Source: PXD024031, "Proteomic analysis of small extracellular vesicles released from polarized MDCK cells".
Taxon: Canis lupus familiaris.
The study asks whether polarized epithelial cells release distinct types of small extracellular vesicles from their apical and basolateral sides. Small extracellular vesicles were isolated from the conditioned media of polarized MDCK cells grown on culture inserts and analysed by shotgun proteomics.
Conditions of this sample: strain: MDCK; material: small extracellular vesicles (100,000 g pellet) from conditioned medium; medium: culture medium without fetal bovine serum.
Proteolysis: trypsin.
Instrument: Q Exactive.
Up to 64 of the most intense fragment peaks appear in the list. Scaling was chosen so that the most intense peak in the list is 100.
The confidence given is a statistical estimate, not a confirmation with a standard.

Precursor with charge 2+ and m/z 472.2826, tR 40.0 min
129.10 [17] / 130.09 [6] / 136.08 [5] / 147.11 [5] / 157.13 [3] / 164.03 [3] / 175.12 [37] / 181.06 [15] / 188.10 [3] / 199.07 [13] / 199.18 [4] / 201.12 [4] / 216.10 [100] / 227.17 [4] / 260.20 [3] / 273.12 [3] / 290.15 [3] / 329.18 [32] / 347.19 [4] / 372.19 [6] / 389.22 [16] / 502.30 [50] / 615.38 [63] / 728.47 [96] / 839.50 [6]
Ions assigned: 175.12 is y_1 +R | 290.15 is y_2 +D | 389.22 is y_3 +V | 502.30 is y_4 +I | 615.38 is y_5 +L | 728.47 is y_6 +L | 216.10 is b_2 +SQ | 329.18 is b_3 +L | 273.12 is y_2-NH3 | 372.19 is y_3-NH3 | 839.50 is y_7-NH3 | 199.07 is b_2-NH3 | 188.10 is a_2 | 199.18 is int(LL-CO) | 227.17 is int(LL)
Peptide matches:
1) SQLLIVDR | 0.99
Error: +0.9 ppm | Matched intensity: 87% | Protein match: Syntaxin-binding protein 2 (STXBP2, Q28288) | Residues: 228-235 | Species: Canis lupus | Order not shown by the fragments: S1-Q2